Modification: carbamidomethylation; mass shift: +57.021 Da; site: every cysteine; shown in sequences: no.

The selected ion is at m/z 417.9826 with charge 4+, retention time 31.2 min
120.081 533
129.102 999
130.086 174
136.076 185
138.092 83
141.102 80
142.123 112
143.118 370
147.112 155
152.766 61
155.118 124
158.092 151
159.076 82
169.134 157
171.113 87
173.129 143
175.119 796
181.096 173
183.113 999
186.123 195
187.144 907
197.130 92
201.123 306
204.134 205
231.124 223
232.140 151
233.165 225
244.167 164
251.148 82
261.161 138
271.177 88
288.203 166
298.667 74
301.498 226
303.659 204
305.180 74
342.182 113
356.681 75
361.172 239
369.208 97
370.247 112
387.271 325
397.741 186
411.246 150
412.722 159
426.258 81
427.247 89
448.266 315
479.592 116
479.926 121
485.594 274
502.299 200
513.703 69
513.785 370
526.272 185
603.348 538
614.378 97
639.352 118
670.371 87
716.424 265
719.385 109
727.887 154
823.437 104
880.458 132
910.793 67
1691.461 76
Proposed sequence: TIDSDRKHLTDVLR [very strong, 99%]
Modifications: none
Formula: C70H121N23O24
Monoisotopic mass: 1667.8955 Da
Explained intensity: 30%
Bonds covered: 9 of 13
Observed mass: 1667.901 Da
Peak labels: 158.092 is y1-17, 175.119 is y1, 187.144 is a2, 197.130 is b2-18, 271.177 is y2-17, 288.203 is y2, 370.247 is y3-17, 387.271 is y3, 427.247 is y7^2, 485.594 is y12^3, 502.299 is y4, 603.348 is y5, 670.371 is y11^2, 716.424 is y6, 727.887 is y12^2

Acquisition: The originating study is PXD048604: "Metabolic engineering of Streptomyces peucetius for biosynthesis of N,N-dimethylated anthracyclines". The material is from Streptomyces peucetius subsp. caesius. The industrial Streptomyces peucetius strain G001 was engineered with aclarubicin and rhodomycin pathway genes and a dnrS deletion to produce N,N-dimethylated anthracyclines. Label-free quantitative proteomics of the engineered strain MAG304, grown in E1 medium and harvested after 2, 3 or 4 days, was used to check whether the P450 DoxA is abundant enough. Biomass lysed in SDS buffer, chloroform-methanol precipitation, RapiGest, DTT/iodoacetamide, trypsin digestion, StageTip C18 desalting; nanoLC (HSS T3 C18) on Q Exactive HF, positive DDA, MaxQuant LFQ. The proteins were cleaved with trypsin. Fragmentation by HCD; spectra measured on Q Exactive HF.